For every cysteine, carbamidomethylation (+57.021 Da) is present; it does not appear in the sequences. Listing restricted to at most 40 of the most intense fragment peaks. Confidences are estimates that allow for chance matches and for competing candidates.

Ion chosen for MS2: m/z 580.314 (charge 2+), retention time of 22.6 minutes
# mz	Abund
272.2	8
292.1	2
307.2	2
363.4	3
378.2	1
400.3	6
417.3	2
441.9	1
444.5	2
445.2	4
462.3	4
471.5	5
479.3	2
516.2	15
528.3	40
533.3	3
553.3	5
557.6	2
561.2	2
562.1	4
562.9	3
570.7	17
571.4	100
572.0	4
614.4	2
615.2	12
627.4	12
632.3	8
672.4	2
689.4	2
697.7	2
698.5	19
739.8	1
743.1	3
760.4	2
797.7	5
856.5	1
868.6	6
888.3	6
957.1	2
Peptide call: QYAVAVGAQPR [99%]
Explained intensity: 79%
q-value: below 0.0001
Observed mass: 1158.613 Da
Peak assignments:
  272.2 y2+ +PR
  400.3 y3+ +Q
  471.5 y4+ +A
  528.3 y5+ +G
  627.4 y6+ +V
  698.5 y7+ +A
  797.7 y8+ +V
  868.6 y9+ +A
  363.4 b3+ +QYA
  462.3 b4+ +V
  533.3 b5+ +A
  632.3 b6+ +V
  689.4 b7+ +G
  760.4 b8+ +A
  445.2 b4-NH3+
  615.2 b6-NH3+
  516.2 b5-NH3+ or y10++
  571.4 precursor-H2O++

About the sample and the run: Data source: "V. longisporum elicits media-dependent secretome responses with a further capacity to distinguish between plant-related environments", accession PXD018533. Sample species: Verticillium longisporum. Sample details: strain: Vl43; material: culture supernatant (exoproteome); medium: simulated xylem medium; time: 4 days in test medium after 4 days pre-culture. The protein sample was treated with trypsin for digestion. Precursors were fragmented using CID; instrument: LTQ Orbitrap Velos. The fragment scans are low resolution (about ±0.5 m/z).